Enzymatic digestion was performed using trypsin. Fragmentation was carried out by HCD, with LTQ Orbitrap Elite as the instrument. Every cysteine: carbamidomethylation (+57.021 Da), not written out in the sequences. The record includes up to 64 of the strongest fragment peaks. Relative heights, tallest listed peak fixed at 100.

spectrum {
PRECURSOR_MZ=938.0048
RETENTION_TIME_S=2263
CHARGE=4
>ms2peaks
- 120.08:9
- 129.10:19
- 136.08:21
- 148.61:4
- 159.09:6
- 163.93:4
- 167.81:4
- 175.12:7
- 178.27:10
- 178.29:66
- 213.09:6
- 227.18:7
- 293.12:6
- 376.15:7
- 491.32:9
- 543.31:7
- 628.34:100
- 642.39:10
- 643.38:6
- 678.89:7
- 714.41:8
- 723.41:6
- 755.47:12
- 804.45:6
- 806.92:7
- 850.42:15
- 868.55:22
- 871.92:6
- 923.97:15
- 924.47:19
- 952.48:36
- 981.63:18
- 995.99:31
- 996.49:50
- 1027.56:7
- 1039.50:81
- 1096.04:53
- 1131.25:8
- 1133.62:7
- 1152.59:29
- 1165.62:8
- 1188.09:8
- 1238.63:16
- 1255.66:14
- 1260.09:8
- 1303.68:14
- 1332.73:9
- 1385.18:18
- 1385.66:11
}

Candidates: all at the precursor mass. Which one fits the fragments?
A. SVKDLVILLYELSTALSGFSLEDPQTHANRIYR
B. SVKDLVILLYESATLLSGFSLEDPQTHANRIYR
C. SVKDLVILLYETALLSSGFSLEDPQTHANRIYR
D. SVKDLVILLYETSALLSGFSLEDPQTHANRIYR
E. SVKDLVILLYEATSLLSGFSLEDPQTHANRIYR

SVKDLVILLYETALLSSGFSLEDPQTHANRIYR, option C.

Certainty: almost certain
Peak annotations:
120.08 Imm-F
136.08 Imm-Y
175.12 y1
213.09 DP internal
227.18 IL internal
293.12 YE internal
491.32 b9++
543.31 b5
628.34 y10++
642.39 b6
678.89 b12-H2O++
714.41 b13-H2O++
723.41 b13++
755.47 b7
806.92 y13++
850.42 y14++
868.55 b8
923.97 y15++
924.47 y15++ isotope
952.48 y16++
981.63 b9
995.99 y17++
996.49 y17++ isotope
1039.50 y18++
1096.04 y19++
1152.59 y20++
1188.09 y21++
1238.63 y22++
1255.66 y10